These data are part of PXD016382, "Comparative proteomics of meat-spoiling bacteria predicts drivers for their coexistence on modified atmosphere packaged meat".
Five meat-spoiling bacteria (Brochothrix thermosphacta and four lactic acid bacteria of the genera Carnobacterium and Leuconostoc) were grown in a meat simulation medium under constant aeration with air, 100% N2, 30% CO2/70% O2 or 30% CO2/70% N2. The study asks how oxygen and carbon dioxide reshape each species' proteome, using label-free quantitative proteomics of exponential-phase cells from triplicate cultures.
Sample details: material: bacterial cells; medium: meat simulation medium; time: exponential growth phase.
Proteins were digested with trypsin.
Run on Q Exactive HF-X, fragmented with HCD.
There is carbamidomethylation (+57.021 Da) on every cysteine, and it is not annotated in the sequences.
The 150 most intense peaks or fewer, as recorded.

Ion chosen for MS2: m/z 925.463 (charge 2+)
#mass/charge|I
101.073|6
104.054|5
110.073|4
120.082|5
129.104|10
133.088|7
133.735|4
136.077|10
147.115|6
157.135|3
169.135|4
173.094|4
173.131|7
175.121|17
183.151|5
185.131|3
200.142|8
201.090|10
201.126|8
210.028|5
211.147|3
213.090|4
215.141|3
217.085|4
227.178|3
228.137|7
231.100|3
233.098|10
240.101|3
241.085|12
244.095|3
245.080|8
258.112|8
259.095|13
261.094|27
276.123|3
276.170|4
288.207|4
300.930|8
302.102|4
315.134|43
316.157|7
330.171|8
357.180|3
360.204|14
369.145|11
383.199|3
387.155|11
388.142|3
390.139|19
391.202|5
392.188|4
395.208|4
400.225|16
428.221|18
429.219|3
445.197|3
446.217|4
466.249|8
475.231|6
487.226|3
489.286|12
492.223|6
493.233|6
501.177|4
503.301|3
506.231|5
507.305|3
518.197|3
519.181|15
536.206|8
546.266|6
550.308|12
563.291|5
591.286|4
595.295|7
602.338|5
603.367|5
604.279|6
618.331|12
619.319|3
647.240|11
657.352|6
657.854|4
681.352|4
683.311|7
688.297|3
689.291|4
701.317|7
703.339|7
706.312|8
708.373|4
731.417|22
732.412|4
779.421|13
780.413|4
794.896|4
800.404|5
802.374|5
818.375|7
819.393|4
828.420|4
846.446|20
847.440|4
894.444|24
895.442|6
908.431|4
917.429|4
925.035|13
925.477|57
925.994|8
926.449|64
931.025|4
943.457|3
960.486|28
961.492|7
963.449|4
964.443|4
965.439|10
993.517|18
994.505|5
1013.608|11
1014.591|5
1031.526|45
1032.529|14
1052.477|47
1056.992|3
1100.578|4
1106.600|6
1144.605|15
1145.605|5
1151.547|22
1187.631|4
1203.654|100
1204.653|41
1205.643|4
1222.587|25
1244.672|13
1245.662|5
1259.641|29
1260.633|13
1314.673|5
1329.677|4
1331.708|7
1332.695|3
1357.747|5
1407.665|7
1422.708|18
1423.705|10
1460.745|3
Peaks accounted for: 175.12 = y1 +R, 288.21 = y2 +L, 489.29 = y4 +SN, 618.33 = y5 +E, 731.42 = y6 +L, 846.45 = y7 +N(deam), 960.49 = y8 +N, 1031.53 = y9 +A, 1144.61 = y10 +I, 1259.64 = y11 +D, 1422.71 = y12 +Y, 201.09 = b2 +AE, 315.13 = b3 +N, 428.22 = b4 +L, 591.29 = b5 +Y, 706.31 = b6 +D, 943.46 = y8-NH3, 703.34 = y12-NH3 2+, 689.29 = b6-NH3, 802.37 = b7-NH3, 173.09 = a2, 400.23 = a4, 563.29 = a5, 330.17 = internal LES, 357.18 = internal ENL, 391.20 = internal NLY, 392.19 = internal LYD, 445.20 = internal N(deam)LES, 506.23 = internal NLYD, 136.08 = immonium Y, 961.49 = y8 isotope, 1032.53 = y9 isotope, 1145.61 = y10 isotope, 1423.71 = y12 isotope
First choice: AENLYDIANN(deam)LESNLR - high
Modifications: deamidation on N10; Molecular formula: C78H124N22O30; Theoretical neutral mass: 1848.8854 Da; Share of listed intensity explained: 28%; Bond coverage: 13 of 15; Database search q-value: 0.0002; Observed mass: 1848.911 Da; Order not fixed by the main ion series: A1-E2, S13-N14